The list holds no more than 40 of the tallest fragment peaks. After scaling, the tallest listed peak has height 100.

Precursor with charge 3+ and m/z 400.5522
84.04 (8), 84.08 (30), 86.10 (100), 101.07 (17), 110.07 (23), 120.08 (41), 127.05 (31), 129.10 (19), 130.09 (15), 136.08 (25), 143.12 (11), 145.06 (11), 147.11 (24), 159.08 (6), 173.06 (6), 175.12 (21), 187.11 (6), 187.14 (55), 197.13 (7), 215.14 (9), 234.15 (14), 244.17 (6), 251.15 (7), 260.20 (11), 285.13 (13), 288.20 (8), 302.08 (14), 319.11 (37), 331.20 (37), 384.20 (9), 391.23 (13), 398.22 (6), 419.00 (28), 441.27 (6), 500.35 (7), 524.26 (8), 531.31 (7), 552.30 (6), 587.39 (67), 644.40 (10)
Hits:
#1 GDVFHLTVPSK	99%
Formula: C55H86N14O16 | Theoretical neutral mass: 1198.6346 Da | Precursor mass error: +0.1 ppm | Cleavages seen: 7 of 10 | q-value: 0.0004 | Residues the ladder does not order: G1-D2, V3-F4, T7-V8
Annotation: K-NH3 immonium 84.08, L/I immonium 86.10, H immonium 110.07, F immonium 120.08, y(1)-H2O 129.10, y(1)-NH3 130.09, a(2) 145.06, y(1) 147.11, b(2) 173.06, y(2) 234.15, y(3) 331.20, internal VFH 384.20, y(7)^2+ 391.23, internal FHL 398.22, y(5) 531.31, y(6) 644.40

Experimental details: Sample: Homo sapiens. Human aortic valve leaflets from heart transplant donors (controls) and from patients with calcific aortic valve disease, the latter split into noncalcified and calcified regions, were profiled by extracellular matrix proteomics to study hyalectan remodelling. This dataset holds the guanidine hydrochloride (core matrisome) extracts. Sample conditions: material: aortic valve leaflet; extract: 4 M guanidine hydrochloride extract (core matrisome), deglycosylated. Digestion protease: trypsin. Spectra were recorded on Q Exactive HF using HCD fragmentation.